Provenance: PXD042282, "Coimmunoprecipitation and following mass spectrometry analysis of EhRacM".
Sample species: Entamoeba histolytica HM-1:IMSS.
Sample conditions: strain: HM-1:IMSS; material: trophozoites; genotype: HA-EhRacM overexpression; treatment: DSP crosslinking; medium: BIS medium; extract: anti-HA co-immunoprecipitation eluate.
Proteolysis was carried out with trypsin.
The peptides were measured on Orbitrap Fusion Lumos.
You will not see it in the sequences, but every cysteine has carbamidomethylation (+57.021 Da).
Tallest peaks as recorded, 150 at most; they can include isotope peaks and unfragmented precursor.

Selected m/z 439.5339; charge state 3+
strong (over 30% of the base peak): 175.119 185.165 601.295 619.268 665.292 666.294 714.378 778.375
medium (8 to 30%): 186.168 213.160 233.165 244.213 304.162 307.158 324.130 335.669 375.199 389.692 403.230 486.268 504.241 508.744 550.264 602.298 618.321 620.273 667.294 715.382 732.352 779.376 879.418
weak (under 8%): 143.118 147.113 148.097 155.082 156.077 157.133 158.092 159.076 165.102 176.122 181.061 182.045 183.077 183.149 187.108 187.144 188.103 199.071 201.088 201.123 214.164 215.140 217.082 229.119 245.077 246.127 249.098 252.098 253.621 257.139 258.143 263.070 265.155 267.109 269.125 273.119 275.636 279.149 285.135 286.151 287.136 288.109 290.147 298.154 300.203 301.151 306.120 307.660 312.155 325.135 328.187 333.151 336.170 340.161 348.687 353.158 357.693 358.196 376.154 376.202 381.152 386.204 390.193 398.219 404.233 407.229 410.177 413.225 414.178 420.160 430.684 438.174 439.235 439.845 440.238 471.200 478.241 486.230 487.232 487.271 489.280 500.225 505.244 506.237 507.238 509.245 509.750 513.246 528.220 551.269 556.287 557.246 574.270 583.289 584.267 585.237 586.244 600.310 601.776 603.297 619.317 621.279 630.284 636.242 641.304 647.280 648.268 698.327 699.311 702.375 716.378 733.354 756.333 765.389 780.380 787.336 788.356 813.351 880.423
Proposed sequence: GGGEHFIDEAER
Reliability: confident, 99%
Mods: none | Chemical formula: C55H81N17O21 | Error: +0.4 ppm | Matched intensity: 26% | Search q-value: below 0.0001 | Neutral mass: 1315.580 Da | Residues the ladder does not order: G3-E4
Peak identities:
mz,ion
175.12,y1
304.16,y2
375.20,y3
188.10,y3^2
504.24,y4
619.27,y5
732.35,y6
879.42,y7
508.74,y8^2
601.78,y10^2
630.28,y11^2
585.24,b6
698.33,b7
813.35,b8
158.09,y1-NH3
286.15,y2-H2O
287.14,y2-NH3
486.23,y4-H2O
500.23,y8-NH3^2
420.16,b5-H2O
557.25,a6
306.12,int(GEH-H2O)
324.13,int(GEH)
381.15,int(GGEH)
398.22,int(HFI)
414.18,int(EHF)
471.20,int(GEHF)
513.25,int(HFID)
176.12,y1 13C
325.14,int(GEH) 13C
376.20,y3 13C
487.23,y4-H2O 13C
505.24,y4 13C
509.25,y8^2 13C
509.75,y8^2 13C2
586.24,b6 13C
620.27,y5 13C
621.28,y5 13C2
733.35,y6 13C
880.42,y7 13C
Looks chimeric with: VLDM[Oxidation]LDR, 2+, precursor 439.23. Ions: b2 213.16, y2 290.15, b3 328.19, y3 403.23, y4 550.26, y5 665.29, y6 778.38